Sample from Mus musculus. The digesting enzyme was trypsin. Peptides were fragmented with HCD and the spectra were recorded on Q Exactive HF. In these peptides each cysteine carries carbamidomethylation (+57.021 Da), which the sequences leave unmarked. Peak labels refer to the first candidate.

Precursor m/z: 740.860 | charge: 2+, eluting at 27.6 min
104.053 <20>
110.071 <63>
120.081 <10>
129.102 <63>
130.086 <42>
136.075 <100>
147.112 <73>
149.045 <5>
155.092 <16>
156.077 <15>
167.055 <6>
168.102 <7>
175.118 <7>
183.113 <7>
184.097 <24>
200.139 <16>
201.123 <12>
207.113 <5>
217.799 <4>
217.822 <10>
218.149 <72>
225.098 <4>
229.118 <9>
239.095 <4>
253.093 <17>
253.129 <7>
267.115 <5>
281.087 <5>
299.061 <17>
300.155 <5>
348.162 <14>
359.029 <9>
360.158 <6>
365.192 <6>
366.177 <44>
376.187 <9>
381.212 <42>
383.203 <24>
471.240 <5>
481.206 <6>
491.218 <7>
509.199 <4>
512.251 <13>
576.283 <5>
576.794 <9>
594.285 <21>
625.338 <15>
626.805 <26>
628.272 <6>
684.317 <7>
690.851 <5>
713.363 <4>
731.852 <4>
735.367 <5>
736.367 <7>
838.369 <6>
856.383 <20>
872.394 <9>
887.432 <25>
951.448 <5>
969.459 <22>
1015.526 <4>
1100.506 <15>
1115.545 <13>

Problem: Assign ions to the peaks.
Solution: {"y1+": 147.112, "y2+": 218.149, "y3+": 381.212, "y4+": 512.251, "y5+": 625.338, "y7+": 887.432, "y8+": 1115.545, "y9++": 626.805, "y10++": 684.317, "b2+": 229.118, "b3+": 366.177, "b4+": 594.285, "b6+": 856.383, "b7+": 969.459, "b8+": 1100.506, "y1-H2O+": 129.102, "y1-NH3+": 130.086, "y2-H2O+": 200.139, "b3-H2O+": 348.162, "b6-H2O+": 838.369, "b7-H2O+": 951.448, "a2+": 201.123, "prec-H2O++": 731.852, "int DH-CO": 225.098, "int DH": 253.093, "int DLM": 360.158, "int K[Succinyl]F": 376.187, "int DHK[Succinyl]": 481.206, "int DHK[Succinyl]F": 628.272, "immonium M": 104.053, "immonium H": 110.071, "immonium F": 120.081, "immonium Y": 136.075}

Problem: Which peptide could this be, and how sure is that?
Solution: {"LDHK[Succinyl]FDLMYAK": 0.99}

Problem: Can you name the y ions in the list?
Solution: y1, y2, y3, y4, y5, y7, y8, y9 and y10.

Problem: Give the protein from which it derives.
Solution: Tubulin alpha chain-like 3 (Tubal3, Q3UX10), residues 398 to 408; it is shared, with other genes numbering 7.

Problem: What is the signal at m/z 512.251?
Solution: It is y4+ at m/z 512.251: the last 4 residues (MYAK), charge 1+.